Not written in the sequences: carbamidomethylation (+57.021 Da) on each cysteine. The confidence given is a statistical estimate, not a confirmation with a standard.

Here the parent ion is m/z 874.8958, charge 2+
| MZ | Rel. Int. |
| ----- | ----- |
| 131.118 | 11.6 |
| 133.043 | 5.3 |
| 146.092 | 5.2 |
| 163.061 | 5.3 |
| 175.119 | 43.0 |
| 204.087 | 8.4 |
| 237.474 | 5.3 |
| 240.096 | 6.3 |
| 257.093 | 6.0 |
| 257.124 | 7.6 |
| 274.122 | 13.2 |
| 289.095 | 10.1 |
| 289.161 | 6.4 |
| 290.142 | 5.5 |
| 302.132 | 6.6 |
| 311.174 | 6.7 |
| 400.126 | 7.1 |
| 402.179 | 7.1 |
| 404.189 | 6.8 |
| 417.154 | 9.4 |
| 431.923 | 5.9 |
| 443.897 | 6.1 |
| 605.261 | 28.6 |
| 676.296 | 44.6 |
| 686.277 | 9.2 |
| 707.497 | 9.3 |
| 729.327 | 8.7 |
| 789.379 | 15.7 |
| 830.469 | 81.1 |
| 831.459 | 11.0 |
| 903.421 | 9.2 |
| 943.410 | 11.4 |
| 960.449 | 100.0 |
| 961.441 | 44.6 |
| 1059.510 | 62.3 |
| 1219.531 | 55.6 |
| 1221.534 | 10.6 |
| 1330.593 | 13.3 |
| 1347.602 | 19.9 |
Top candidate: LCQQCVGNLASNNDR
Assignment confidence: confident
Chemical formula: C67H113N25O26S2; Monoisotopic mass: 1747.7730 Da; Precursor mass error: +2.3 ppm; Bond coverage: 12 of 14; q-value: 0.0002; Protein: Transferrin (Tsf1, Q86PH6); Residues: 544-558; Order taken from the database: L1-C2, S11-N12
Assignments: 133.043: immonium C(cam), 175.119: y1, 257.124: QQ internal, 274.122: b2, 289.095: CQ internal, 290.142: y2, 402.179: b3, 404.189: y3, 417.154: CQQ internal, 605.261: y5, 676.296: y6, 729.327: y13-H2O²⁺, 789.379: y7, 903.421: y8, 943.410: y9-NH3, 960.449: y9, 1059.510: y10, 1219.531: y11, 1330.593: y12-NH3, 1347.602: y12

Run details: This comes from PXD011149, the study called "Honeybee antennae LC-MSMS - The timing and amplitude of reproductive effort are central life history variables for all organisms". Sample origin: Apis mellifera. The proteins underwent trypsin digestion. Acquisition instrument: Q Exactive.